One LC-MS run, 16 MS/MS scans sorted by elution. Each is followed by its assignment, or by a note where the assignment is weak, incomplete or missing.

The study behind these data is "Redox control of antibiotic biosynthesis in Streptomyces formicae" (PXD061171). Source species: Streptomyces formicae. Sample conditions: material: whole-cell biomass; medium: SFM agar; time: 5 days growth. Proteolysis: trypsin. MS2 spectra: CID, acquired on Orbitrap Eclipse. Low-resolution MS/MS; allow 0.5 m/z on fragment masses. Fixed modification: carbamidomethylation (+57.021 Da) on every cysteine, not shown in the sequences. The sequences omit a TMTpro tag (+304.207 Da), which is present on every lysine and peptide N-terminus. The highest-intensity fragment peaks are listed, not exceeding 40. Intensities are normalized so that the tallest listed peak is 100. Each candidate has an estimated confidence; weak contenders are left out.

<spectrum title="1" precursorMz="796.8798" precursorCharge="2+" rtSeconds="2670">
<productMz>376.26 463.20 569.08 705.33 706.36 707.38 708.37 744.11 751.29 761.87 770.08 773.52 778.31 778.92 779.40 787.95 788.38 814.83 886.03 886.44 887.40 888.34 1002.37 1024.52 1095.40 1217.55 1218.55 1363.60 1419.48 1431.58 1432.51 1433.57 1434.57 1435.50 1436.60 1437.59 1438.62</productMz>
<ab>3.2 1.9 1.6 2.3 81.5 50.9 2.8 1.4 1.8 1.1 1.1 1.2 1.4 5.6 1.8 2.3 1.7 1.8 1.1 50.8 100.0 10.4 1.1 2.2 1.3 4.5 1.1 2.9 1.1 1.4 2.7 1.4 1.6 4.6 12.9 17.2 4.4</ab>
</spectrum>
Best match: ASQDPGYACYR as its M+1 isotope - less likely
Peak labels: 376.26 = b(1) | 706.36 = b(4) | 886.44 = y(7)

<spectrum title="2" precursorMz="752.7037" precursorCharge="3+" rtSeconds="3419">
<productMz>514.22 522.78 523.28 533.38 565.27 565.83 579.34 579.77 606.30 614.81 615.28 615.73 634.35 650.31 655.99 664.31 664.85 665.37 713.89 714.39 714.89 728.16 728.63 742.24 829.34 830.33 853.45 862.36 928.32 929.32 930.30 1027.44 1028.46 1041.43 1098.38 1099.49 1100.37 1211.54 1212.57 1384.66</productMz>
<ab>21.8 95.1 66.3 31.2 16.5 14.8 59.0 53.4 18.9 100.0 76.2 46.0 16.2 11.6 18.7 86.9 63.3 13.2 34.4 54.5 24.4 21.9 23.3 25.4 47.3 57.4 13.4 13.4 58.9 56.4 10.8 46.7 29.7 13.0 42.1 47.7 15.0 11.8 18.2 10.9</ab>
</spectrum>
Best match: VETHTGDIAVVSYCEDR as its M+1 isotope - almost certain
Explained intensity: 50%
Bonds covered: 9 of 16
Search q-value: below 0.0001
From protein: Lipoprotein (KY5_4656c, A0A291QDW9)
Protein's organism: Streptomyces formicae
Peak labels: 514.22 = y(8)²⁺ | 522.78 = b(7)²⁺ | 533.38 = b(2) | 579.77 = b(8)²⁺ | 606.30 = y(10)²⁺ or a(3) | 614.81 = b(9)²⁺ | 634.35 = b(3) | 664.85 = b(10)²⁺ | 714.39 = b(11)²⁺ | 742.24 = y(5) | 829.34 = y(6) | 862.36 = y(15)²⁺ | 928.32 = y(7) | 1027.44 = y(8) | 1028.46 = y(8) 13C | 1041.43 = b(16)²⁺ | 1098.38 = y(9) | 1211.54 = y(10)

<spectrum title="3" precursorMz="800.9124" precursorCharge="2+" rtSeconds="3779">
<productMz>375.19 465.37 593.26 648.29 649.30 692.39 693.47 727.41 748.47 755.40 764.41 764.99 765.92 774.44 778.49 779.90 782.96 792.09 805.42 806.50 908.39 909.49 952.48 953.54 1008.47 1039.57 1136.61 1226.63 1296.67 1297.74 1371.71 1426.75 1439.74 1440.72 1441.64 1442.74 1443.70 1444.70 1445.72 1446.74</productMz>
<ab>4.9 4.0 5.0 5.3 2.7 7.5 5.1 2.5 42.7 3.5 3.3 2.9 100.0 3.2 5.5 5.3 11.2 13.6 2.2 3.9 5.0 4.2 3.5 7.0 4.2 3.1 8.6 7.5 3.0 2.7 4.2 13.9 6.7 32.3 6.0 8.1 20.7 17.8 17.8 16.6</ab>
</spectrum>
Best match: CQVLFSGEAER as its M+1 isotope - highly likely
Explained intensity: 11%
Bonds covered: 8 of 10
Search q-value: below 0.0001
From protein: Putative peptide transport ATP-binding protein (KY5_5857c, A0A291QHF8)
Protein's organism: Streptomyces formicae
Peak labels: 375.19 = y(3) | 465.37 = b(1) | 593.26 = b(2) | 648.29 = y(6) | 649.30 = y(6) 13C | 692.39 = b(3) | 805.42 = b(4) | 908.39 = y(8) | 952.48 = b(5) | 1039.57 = b(6) | 1296.67 = b(9) | 1297.74 = b(9) 13C

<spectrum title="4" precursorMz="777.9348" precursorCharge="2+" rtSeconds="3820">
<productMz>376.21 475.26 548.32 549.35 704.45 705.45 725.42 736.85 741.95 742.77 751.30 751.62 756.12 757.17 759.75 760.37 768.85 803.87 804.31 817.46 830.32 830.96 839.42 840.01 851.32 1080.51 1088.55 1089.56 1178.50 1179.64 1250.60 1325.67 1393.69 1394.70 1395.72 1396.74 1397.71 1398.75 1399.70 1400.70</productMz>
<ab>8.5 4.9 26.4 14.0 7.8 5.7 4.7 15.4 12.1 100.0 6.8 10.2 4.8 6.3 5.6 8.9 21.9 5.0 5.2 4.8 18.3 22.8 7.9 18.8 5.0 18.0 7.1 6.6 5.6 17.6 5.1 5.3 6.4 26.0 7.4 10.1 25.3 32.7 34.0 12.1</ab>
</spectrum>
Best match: AVSAAIAAEQYR as its M+1 isotope - more likely than not
Peak labels: 376.21 = b(1) | 475.26 = b(2) | 704.45 = b(5) | 817.46 = b(6) | 1088.55 = b(9) | 1178.50 = y(11)

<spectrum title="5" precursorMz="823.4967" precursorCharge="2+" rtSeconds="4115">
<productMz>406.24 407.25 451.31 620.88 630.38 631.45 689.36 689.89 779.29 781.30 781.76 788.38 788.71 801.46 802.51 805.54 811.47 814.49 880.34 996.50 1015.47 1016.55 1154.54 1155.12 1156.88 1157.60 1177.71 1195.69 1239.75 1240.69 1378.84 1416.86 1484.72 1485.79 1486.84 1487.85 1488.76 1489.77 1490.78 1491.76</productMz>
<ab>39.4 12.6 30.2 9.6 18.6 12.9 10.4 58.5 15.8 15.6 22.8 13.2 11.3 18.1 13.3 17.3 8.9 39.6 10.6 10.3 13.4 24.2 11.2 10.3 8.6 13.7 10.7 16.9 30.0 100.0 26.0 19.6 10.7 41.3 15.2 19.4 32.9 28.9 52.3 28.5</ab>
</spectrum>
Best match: no peptide assigned

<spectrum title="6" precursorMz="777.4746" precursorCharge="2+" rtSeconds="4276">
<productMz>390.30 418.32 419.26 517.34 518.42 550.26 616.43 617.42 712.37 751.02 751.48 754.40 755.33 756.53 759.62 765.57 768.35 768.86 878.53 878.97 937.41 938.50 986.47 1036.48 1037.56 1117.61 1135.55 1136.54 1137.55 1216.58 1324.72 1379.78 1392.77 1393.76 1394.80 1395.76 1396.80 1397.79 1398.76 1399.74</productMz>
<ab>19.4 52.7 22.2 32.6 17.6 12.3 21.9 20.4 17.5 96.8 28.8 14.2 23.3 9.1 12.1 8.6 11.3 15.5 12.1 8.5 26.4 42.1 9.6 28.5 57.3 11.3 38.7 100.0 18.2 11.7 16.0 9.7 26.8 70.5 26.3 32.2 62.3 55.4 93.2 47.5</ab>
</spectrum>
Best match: IVVGQTTIVYR as its M+1 isotope - about even or IVVGQ(deam)TTIVYR - less likely
The 1 Da shift has two readings: isotope or deamidation.
Peak labels, taking the likeliest candidate: 390.30 = a(1) | 418.32 = b(1) | 517.34 = b(2) | 550.26 = y(4) | 616.43 = b(3) | 768.86 = precursor-NH3²⁺ | 937.41 = y(8) | 986.47 = b(7)-NH3 | 1036.48 = y(9) | 1117.61 = y(10)-H2O | 1135.55 = y(10)

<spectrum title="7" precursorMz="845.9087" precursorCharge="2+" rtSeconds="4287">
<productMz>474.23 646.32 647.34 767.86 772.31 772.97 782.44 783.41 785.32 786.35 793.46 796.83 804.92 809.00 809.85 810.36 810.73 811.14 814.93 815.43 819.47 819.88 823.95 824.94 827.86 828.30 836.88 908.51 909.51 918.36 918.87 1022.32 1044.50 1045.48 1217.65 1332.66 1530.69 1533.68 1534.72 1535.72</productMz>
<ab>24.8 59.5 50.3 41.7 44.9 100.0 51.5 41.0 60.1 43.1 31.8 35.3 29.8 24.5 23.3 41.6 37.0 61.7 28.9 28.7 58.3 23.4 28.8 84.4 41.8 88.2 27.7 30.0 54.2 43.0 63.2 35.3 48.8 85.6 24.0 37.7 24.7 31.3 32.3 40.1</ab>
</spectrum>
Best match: FTNDFDGDDALR as its M+1 isotope - about even
Peak labels: 474.23 = y(4) | 646.32 = y(6) | 782.44 = b(4) | 908.51 = y(8) | 1044.50 = b(6)

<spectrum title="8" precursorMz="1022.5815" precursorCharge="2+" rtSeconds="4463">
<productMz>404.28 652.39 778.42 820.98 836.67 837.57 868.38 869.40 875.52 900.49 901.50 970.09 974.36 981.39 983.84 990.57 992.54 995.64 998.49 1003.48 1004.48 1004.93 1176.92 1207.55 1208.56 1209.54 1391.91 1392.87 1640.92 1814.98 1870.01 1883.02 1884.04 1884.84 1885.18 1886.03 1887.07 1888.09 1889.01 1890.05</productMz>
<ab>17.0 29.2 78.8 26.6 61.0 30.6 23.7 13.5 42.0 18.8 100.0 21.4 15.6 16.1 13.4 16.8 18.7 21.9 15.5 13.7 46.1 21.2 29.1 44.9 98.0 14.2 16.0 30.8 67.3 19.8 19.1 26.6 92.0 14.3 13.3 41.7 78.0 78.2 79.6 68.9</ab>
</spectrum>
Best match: VKPLESESGFWR as its M+1 isotope - more likely than not
Peak labels: 404.28 = b(1) | 652.39 = y(5) | 836.67 = b(2) | 837.57 = b(2) 13C | 868.38 = y(7) | 869.40 = y(7) 13C | 1207.55 = y(10) | 1391.91 = b(7)

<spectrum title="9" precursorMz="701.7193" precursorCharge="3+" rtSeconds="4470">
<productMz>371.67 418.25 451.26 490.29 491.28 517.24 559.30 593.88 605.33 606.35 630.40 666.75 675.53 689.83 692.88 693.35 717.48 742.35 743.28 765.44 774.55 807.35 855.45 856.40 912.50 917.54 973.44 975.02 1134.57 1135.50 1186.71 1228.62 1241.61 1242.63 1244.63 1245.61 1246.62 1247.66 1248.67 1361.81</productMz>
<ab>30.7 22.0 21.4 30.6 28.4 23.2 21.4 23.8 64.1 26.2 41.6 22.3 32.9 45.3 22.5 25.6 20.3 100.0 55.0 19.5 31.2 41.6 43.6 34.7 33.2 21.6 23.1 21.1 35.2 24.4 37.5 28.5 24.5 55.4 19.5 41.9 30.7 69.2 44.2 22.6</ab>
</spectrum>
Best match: IVLSGTGSDLLHDESVR as its M+1 isotope - almost certain
Explained intensity: 55%
Bonds covered: 10 of 16
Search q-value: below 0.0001
From protein: Branched-chain amino acid transport ATP-binding protein LivF (KY5_1968, A0A291Q651)
Protein's organism: Streptomyces formicae
Peak labels: 371.67 = y(6)²⁺ | 418.25 = b(1) | 490.29 = y(4) | 517.24 = b(2) | 559.30 = b(9)-H2O²⁺ or b(9)-NH3²⁺ | 605.33 = y(5) | 606.35 = y(5) 13C | 630.40 = b(3) | 693.35 = y(13)²⁺ | 717.48 = b(4) | 742.35 = y(6) | 743.28 = y(6) 13C | 774.55 = b(5) | 807.35 = b(13)²⁺ | 855.45 = y(7) | 1134.57 = b(9) | 1135.50 = b(9) 13C | 1247.66 = b(10) | 1248.67 = b(10) 13C

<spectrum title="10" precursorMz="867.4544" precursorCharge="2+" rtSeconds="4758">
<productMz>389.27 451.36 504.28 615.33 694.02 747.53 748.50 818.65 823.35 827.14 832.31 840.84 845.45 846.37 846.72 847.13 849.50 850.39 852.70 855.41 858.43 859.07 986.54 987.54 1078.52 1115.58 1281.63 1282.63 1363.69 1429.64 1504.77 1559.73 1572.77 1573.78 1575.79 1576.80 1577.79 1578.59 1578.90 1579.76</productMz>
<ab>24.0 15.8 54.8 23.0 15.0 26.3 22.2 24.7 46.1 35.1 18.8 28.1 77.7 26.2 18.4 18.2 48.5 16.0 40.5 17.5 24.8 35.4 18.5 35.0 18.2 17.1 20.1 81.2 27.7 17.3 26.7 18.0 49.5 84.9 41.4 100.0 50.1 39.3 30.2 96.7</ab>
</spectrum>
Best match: FGFN(deam)SEQFTPVR - less likely
Peak labels: 747.53 = y(6) | 987.54 = b(6) | 1078.52 = y(9) | 1115.58 = b(7) | 1282.63 = y(11) | 1363.69 = b(9) | 1559.73 = b(11)

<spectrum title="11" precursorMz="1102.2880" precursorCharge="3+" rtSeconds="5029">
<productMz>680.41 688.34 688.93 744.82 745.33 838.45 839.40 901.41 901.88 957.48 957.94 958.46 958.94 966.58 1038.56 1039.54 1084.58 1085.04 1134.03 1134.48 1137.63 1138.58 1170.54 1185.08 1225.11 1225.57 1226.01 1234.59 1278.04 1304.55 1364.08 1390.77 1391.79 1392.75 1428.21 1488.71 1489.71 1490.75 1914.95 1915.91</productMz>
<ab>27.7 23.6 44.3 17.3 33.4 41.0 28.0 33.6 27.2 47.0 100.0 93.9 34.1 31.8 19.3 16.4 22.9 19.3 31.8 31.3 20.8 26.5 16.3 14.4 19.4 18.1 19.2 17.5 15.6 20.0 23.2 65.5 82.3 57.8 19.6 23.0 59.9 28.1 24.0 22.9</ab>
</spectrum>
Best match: TKDCFDIPSQLPGVVTVSATGAK as its M+1 isotope - more likely than not or TKDCFDIPSQ(deam)LPGVVTVSATGAK - less likely
The 1 Da shift has two readings: isotope or deamidation.
From protein: Secreted subtilisin-like protease (KY5_1732, A0A291Q4P7)
Protein's organism: Streptomyces formicae
Peak labels, taking the likeliest candidate: 680.41 = y(4) | 688.34 = b(6)²⁺ | 745.33 = b(7)²⁺ | 838.45 = y(6) | 839.40 = y(6) 13C | 901.41 = b(10)²⁺ | 957.94 = b(11)²⁺ | 1038.56 = y(8) | 1084.58 = b(14)²⁺ | 1134.03 = b(15)²⁺ | 1137.63 = y(9) | 1390.77 = y(12) | 1391.79 = b(21)²⁺ | 1488.71 = b(7)

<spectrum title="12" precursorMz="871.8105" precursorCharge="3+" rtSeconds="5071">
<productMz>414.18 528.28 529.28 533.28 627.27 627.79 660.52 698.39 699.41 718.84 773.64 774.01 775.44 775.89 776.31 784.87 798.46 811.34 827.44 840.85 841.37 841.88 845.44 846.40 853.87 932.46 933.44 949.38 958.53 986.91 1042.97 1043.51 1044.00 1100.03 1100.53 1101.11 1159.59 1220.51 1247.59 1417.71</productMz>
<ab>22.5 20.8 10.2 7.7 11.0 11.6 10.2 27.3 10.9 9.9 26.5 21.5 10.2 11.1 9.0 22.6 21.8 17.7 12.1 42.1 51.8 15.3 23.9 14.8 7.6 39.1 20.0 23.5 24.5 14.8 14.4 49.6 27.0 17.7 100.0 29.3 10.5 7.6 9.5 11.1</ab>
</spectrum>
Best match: HPDVQTTLGLSNISFGLNPAAR as its M+1 isotope - about even or HPDVQTTLGLSN(deam)ISFGLNPAAR - less likely
The 1 Da shift has two readings: isotope or deamidation.
From protein: Methionine synthase (KY5_1460c, A0A291Q4M2)
Protein's organism: Streptomyces formicae
Peak labels, taking the likeliest candidate: 414.18 = y(4) or a(1) | 528.28 = y(5) | 533.28 = b(7)-H2O²⁺ | 627.79 = b(9)²⁺ | 698.39 = y(7) | 699.41 = y(7) 13C | 718.84 = b(11)-NH3²⁺ or b(11)-H2O²⁺ | 775.44 = b(12)-H2O²⁺ | 784.87 = b(12)²⁺ | 827.44 = y(8)-H2O | 841.37 = b(13)²⁺ | 845.44 = y(8) | 846.40 = y(8) 13C | 932.46 = y(9) | 933.44 = y(9) 13C | 986.91 = b(16)²⁺ | 1043.51 = b(17)²⁺ | 1100.53 = b(18)²⁺ | 1159.59 = y(11)

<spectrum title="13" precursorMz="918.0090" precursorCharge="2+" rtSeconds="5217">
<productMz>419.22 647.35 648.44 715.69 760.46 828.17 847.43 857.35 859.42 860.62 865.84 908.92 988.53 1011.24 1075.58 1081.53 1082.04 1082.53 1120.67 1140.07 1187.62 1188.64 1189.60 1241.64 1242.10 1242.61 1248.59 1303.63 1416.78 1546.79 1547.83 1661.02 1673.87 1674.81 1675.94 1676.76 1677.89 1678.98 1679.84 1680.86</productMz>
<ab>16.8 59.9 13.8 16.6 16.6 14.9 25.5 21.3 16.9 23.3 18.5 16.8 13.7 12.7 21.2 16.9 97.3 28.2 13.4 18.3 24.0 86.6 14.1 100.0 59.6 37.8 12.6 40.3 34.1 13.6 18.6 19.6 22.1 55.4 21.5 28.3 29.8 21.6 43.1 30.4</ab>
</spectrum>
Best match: NIDLVEMQ(deam)GLEIR - highly likely
Explained intensity: 36%
Bonds covered: 9 of 12
From protein: Putative lipoprotein oligopeptide binding protein (KY5_1458c, A0A291Q4Q0)
Protein's organism: Streptomyces formicae
Peak labels: 419.22 = b(1) | 647.35 = b(3) | 648.44 = b(3) 13C | 760.46 = b(4) | 847.43 = y(7) | 859.42 = b(5) | 908.92 = precursor-H2O²⁺ | 988.53 = b(6) | 1075.58 = y(9) | 1188.64 = y(10) | 1189.60 = y(10) 13C | 1248.59 = b(8) | 1303.63 = y(11) | 1416.78 = y(12) | 1547.83 = b(11) | 1661.02 = b(12)

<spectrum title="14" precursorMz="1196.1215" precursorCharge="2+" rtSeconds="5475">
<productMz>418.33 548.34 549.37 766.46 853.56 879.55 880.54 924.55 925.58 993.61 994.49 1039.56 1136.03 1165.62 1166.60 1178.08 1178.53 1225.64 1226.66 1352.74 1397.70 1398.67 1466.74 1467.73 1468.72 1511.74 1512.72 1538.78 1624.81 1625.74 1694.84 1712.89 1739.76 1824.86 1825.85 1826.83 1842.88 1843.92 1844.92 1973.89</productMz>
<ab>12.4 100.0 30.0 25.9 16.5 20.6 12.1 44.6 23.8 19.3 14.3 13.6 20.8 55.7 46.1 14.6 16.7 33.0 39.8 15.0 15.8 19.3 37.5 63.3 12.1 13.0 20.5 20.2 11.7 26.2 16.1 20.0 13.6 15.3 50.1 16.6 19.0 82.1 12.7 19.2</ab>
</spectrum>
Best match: LSFN(deam)LNGDWDASSMPK - about even or LSFNLN(deam)GDWDASSMPK - less likely
From protein: D-alanyl-D-alanine carboxypeptidase (KY5_7901, A0A291QMI9)
Protein's organism: Streptomyces formicae
Peak labels, taking the likeliest candidate: 418.33 = b(1) | 548.34 = y(2) | 549.37 = y(2) 13C | 766.46 = y(4) | 853.56 = y(5) | 880.54 = b(5) | 924.55 = y(6) | 925.58 = y(6) 13C | 1039.56 = y(7) | 1225.64 = y(8) | 1352.74 = b(9) | 1397.70 = y(10) | 1467.73 = b(10) | 1468.72 = b(10) 13C | 1511.74 = y(11) | 1538.78 = b(11) | 1624.81 = y(12) | 1625.74 = b(12) | 1694.84 = b(13)-H2O | 1712.89 = b(13) | 1739.76 = y(13) | 1825.85 = b(14)-H2O | 1843.92 = b(14) | 1844.92 = b(14) 13C | 1973.89 = y(15)

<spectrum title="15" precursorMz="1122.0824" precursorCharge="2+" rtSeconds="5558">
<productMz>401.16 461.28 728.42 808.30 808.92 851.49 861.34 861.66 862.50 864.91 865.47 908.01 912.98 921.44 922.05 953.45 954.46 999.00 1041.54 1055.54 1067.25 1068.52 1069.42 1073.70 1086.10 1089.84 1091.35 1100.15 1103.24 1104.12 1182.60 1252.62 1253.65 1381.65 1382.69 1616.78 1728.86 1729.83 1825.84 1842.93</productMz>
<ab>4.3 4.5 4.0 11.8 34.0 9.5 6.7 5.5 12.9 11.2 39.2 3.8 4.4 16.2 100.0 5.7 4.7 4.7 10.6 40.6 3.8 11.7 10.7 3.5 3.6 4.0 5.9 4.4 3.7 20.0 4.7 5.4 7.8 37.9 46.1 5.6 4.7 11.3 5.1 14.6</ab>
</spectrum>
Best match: LAGYEDDLAEPHILPGID as its M+1 isotope - almost certain
Explained intensity: 30%
Bonds covered: 9 of 17
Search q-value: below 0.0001
From protein: Uncharacterized protein (KY5_7378, A0A291QLK9)
Protein's organism: Streptomyces formicae
Peak labels: 401.16 = y(4) | 461.28 = a(2) | 808.30 = b(12)²⁺ | 861.34 = y(8) | 864.91 = b(13)²⁺ | 912.98 = y(17)²⁺ | 921.44 = b(14)²⁺ | 953.45 = b(6) | 1055.54 = b(17)²⁺ | 1068.52 = b(7) | 1252.62 = b(9) | 1381.65 = b(10) | 1728.86 = b(13)

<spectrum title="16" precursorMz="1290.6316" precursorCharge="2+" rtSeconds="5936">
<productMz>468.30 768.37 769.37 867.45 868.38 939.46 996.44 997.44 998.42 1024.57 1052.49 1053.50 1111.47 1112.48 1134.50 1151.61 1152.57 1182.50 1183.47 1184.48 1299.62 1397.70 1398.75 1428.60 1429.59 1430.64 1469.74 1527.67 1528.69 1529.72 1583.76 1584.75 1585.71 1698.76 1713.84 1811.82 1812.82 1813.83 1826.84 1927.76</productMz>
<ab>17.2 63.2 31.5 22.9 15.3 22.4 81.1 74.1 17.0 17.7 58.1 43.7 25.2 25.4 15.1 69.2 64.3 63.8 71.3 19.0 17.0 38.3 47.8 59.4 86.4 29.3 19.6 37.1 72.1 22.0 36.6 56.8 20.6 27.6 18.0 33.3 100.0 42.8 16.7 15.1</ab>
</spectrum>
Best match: YANDN(deam)GIVFVADEIQSGFCR - more likely than not or YANDNGIVFVADEIQSGFCR as its M+1 isotope - less likely
The 1 Da shift has two readings: isotope or deamidation.
From protein: 4-aminobutyrate aminotransferase (KY5_5831c, A0A291QGL1)
Protein's organism: Streptomyces formicae
Peak labels, taking the likeliest candidate: 468.30 = b(1) | 768.37 = b(4) | 769.37 = b(4) 13C | 867.45 = y(7) | 868.38 = y(7) 13C | 996.44 = y(8) | 1111.47 = y(9) | 1134.50 = b(8)-H2O | 1182.50 = y(10) | 1299.62 = b(9) | 1398.75 = b(10) | 1428.60 = y(12) | 1469.74 = b(11) | 1527.67 = y(13) | 1584.75 = b(12) | 1585.71 = b(12) 13C | 1713.84 = b(13) | 1812.82 = y(16) | 1813.83 = y(16) 13C | 1826.84 = b(14) | 1927.76 = y(17)